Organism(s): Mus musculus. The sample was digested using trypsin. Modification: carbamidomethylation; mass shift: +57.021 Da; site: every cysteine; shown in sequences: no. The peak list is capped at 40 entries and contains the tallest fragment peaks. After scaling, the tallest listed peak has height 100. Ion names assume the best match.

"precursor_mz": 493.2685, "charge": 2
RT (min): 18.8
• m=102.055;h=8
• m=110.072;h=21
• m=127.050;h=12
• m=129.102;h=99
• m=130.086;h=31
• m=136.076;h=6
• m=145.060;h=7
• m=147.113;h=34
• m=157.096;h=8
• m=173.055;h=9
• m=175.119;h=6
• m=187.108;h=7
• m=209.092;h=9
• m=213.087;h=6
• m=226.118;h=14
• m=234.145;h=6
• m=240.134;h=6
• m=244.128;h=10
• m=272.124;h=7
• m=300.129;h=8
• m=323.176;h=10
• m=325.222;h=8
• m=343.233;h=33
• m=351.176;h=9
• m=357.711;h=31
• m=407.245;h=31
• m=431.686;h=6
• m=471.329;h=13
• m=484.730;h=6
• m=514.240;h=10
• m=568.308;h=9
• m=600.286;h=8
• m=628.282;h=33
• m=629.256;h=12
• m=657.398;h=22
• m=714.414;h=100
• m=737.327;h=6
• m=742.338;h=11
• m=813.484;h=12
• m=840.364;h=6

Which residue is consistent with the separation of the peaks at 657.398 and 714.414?
The gap amounts to 57.016; the matching residue is glycine (G) at residue mass 57.021.

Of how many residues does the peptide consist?
10 amino acid residues.

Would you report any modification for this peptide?
No modification to report.

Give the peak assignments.
imm E	102.06
y1-H2O	129.10
y1-NH3	130.09
a2	145.06
y1	147.11
internal VG	157.10
b2	173.06
a3	244.13
b3	272.12
y3-H2O	325.22
y3	343.23
y7++	357.71
y8++	407.25
y4	471.33
y6	657.40
y7	714.41
y8	813.48

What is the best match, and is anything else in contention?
{"GDVGGEKPVK": "secure"}

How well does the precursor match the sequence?
The theoretical value, m/z 493.2693, yields a relative error of -1.6 ppm.

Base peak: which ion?
The signal at m/z 714.414 corresponds to y7, namely the last 7 residues (GGEKPVK), charge 1+.

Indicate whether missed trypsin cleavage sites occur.
Missed cleavages: none.